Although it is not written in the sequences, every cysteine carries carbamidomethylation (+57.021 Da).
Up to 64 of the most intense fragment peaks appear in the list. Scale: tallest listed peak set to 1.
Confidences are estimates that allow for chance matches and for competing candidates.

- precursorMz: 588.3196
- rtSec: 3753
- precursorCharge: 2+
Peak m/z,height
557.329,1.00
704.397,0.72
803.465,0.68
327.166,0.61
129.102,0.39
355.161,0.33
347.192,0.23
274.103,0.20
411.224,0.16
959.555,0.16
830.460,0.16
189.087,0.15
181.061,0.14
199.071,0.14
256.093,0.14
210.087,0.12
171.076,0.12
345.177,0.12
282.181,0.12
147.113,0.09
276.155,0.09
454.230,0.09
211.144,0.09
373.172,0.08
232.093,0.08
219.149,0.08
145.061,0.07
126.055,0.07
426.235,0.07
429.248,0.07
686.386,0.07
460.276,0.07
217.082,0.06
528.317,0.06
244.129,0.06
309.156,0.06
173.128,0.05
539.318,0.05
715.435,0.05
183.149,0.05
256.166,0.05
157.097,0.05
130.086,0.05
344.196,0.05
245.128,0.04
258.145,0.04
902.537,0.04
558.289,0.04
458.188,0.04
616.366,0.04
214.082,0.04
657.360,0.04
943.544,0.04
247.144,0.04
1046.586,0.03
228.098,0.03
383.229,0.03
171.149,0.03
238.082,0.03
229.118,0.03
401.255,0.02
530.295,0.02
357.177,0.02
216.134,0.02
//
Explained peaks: 129.102: y_1-H2O; 130.086: y_1-NH3; 145.061: int(SG); 147.113: y_1; 157.097: int(GV); 183.149: int(PL-CO); 189.087: a_2; 199.071: b_2-H2O; 211.144: int(PL); 217.082: b_2; 219.149: int(VF-CO); 244.129: int(SGV); 245.128: int(FP); 247.144: int(VF); 256.093: b_3-H2O; 256.166: int(GVV); 258.145: y_2-H2O; 274.103: b_3; 276.155: y_2; 282.181: int(PLA); 344.196: int(VFP); 345.177: a_4; 347.192: y_3; 355.161: b_4-H2O; 373.172: b_4; 411.224: int(PLAE); 429.248: int(FPLA); 454.230: b_5-H2O; 460.276: y_4; 539.318: y_5-H2O; 557.329: y_5; 686.386: y_6-H2O; 704.397: y_6; 803.465: y_7; 902.537: y_8; 959.555: y_9; 1046.586: y_10
Candidate sequences: {"ESGVVFPLAEK": 0.99}
Elemental formula: C54H86N12O17 | Bonds covered: 10 of 10 | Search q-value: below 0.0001 | Organism: Entamoeba histolytica | Measured neutral mass: 1174.625 Da | Order taken from the database: none

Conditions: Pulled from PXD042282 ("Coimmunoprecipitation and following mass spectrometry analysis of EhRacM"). Species of origin: Entamoeba histolytica HM-1:IMSS. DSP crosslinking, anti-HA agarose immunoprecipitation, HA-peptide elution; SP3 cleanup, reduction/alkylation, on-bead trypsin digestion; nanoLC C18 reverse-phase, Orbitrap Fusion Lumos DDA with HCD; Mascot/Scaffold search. Sample details: strain: HM-1:IMSS; material: trophozoites; genotype: HA-EhRacM overexpression; treatment: DSP crosslinking; medium: BIS medium; extract: anti-HA co-immunoprecipitation eluate. Digested with trypsin. Source instrument: Orbitrap Fusion Lumos.